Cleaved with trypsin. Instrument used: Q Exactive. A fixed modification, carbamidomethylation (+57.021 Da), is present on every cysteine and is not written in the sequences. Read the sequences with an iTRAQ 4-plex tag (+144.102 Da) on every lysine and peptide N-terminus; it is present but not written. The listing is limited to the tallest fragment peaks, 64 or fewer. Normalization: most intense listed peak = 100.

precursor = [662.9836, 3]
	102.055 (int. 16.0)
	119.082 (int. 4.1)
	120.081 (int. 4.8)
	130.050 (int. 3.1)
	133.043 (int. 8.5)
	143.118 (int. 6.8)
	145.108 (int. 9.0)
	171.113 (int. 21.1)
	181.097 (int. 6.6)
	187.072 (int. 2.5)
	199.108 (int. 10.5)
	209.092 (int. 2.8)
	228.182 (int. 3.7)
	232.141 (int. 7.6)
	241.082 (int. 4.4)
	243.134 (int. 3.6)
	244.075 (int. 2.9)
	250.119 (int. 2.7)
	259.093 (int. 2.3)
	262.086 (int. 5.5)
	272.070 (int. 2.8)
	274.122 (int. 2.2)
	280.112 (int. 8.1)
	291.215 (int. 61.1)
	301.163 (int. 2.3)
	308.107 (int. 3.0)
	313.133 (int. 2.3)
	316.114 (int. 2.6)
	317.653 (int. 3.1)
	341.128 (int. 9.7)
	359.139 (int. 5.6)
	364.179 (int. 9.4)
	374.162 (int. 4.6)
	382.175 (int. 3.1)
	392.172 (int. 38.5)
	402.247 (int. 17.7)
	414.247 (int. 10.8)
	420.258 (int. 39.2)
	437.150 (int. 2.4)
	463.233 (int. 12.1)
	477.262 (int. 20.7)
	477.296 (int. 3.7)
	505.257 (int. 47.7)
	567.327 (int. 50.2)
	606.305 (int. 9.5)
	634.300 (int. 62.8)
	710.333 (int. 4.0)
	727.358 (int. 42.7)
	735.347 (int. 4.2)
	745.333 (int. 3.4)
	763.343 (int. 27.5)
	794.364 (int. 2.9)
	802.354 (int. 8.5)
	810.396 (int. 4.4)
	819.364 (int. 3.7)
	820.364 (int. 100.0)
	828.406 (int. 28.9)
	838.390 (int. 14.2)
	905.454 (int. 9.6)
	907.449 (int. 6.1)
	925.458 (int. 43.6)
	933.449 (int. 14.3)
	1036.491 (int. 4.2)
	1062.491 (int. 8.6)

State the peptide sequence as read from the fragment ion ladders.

The precursor is at m/z 662.9836, its charge is 3+, and its neutral mass is 1985.929 Da.

We read the y series from the C-terminus, starting from water plus a proton (19.018):
y1 291.215: +272.197 = K(+144.10)
y2 420.258: +129.043 = E
y3 567.327: +147.069 = F
y4 727.358: +160.031 = C(+57.02)
y5 828.406: +101.048 = T
y6 925.458: +97.052 = P
End of the y ladder to MH+: 1061.48 = a gap that this step does not resolve

b ions read from the N-terminal end; the starting point is a proton (1.007):
b1 232.141: +231.134 = S with the terminal +144.10
b2 392.172: +160.031 = C(+57.02)
b3 505.257: +113.085 = L/I
b4 634.300: +129.043 = E
b5 763.343: +129.043 = E
b6 820.364: +57.021 = G
b7 933.449: +113.085 = L/I
b8 1062.491: +129.042 = E

The assignment is SCLEEGLEPTCFEK, and calculation gives its mass as 1985.932 Da. The steps do not tell L from I, so the letters chosen there are not shown by the ladders.

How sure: 99%
Interpreted peaks: imm. E 102.055; imm. F 120.081; imm. C(cam) 133.043; internal GL-CO 143.118; whole tag 145.108; internal GL 171.113; internal PT-H2O 181.097; internal EG 187.072; internal PT 199.108; b1 232.141; internal EE-H2O 241.082; internal LE 243.134; internal TC-H2O 244.075; internal EE 259.093; internal TC 262.086; internal CL 274.122; internal CF-CO 280.112; y1 291.215; internal CF 308.107; internal EEG 316.114; internal PTC-H2O 341.128; internal PTC 359.139; y4(2+) 364.179; b2-H2O 374.162; b2 392.172; y2-H2O 402.247; y2 420.258; internal CFE 437.150; y6(2+) 463.233; a3 477.262; b3 505.257; y3 567.327; a4 606.305; b4 634.300; y4-NH3 710.333; y4 727.358; a5 735.347; b5-H2O 745.333; b5 763.343; b6-H2O 802.354; y5-H2O 810.396; b6 820.364; y5 828.406; a7 905.454; y6-H2O 907.449; y6 925.458; b7 933.449; y7-H2O 1036.491; b8 1062.491